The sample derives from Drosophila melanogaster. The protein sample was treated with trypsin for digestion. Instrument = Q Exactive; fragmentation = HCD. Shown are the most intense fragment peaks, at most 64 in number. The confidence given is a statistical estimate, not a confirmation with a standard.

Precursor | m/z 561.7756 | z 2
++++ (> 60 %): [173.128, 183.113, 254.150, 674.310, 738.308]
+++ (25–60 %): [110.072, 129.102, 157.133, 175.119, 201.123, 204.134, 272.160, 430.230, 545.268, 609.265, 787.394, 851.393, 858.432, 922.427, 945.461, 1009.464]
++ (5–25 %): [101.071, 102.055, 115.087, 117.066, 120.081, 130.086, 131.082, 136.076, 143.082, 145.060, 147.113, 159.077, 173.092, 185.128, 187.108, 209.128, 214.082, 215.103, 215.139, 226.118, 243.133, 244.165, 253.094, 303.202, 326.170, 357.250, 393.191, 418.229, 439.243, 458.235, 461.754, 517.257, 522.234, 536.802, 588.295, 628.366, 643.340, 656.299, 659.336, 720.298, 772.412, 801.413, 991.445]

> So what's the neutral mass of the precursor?
1121.537 Da, calculated as (m/z − 1.00728) × 2.

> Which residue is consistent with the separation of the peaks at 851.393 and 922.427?
With a residue mass of 71.037, alanine (A) matches the gap of 71.034.

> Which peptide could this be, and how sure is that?
ISAIESEM(+15.99)AR
Probability: 0.99

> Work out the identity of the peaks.
102.055 imm(E) | 131.082 int SA-CO | 157.133 int AI-CO | 159.077 int SA | 173.128 a2 | 175.119 y1 | 183.113 b2-H2O | 185.128 int AI | 201.123 b2 | 215.139 int IE-CO | 243.133 int IE | 244.165 a3 | 254.150 b3-H2O | 272.160 b3 | 393.191 y3 | 458.235 y4-CH4SO | 522.234 y4 | 545.268 y5-CH4SO | 609.265 y5 | 674.310 y6-CH4SO | 720.298 y6-H2O | 738.308 y6 | 787.394 y7-CH4SO | 851.393 y7 | 858.432 y8-CH4SO | 922.427 y8 | 945.461 y9-CH4SO | 991.445 y9-H2O | 1009.464 y9

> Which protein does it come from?
Guanylate binding protein 128up (128up, P32234), residues 8 to 17.

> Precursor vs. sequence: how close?
Referenced to the computed m/z of 561.7766, the error is -1.8 ppm.

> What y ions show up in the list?
y1, y3, y4, y5, y6, y7, y8 and y9.